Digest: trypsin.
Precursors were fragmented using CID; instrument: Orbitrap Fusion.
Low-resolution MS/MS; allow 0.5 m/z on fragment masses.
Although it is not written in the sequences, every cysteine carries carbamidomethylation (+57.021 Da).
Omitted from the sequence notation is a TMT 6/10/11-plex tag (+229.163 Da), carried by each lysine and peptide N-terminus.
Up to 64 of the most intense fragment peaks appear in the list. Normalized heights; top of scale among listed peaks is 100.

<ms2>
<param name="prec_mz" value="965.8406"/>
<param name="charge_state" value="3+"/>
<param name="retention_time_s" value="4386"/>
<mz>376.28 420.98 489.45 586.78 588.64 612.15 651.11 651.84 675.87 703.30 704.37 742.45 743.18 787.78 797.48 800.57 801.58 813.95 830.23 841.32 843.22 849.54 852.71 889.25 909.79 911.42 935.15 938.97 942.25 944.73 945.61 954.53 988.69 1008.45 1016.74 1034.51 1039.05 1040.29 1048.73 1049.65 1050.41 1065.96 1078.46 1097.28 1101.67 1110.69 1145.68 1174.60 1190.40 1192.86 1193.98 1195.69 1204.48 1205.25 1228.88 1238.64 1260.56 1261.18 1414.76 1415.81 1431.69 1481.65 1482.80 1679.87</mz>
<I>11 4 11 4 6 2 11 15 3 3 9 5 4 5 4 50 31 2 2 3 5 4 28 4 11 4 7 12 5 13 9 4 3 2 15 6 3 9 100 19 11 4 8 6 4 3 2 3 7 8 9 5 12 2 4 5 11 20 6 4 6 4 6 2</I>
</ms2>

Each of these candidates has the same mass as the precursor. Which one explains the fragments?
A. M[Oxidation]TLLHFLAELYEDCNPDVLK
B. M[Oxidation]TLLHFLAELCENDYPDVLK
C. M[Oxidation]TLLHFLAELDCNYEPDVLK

M[Oxidation]TLLHFLAELCENDYPDVLK, choice B. Compare the matched b and y ions: 21 for A, 25 for B and 20 for C.

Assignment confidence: very strong
Peaks accounted for:
* 1048.73 = b15 2+
* 800.57 = y5
* 801.58 = y5 M+1
* 852.71 = b12 2+
* 651.84 = b9 2+
* 1204.48 = b18 2+
* 909.79 = b13 2+
* 376.28 = y1
* 1260.56 = b19 2+ or y19 2+
* 489.45 = y2
* 704.37 = b4
* 1192.86 = y8
* 1078.46 = y7
* 588.64 = y3
* 1414.76 = b10
* 1481.65 = y10
* 954.53 = y14 2+
* 1415.81 = b10 M+1
* 1101.67 = b7
* 703.30 = y4
* 1174.60 = y8-H2O
* 841.32 = b5
* 988.69 = b6
* 1145.68 = b17-H2O 2+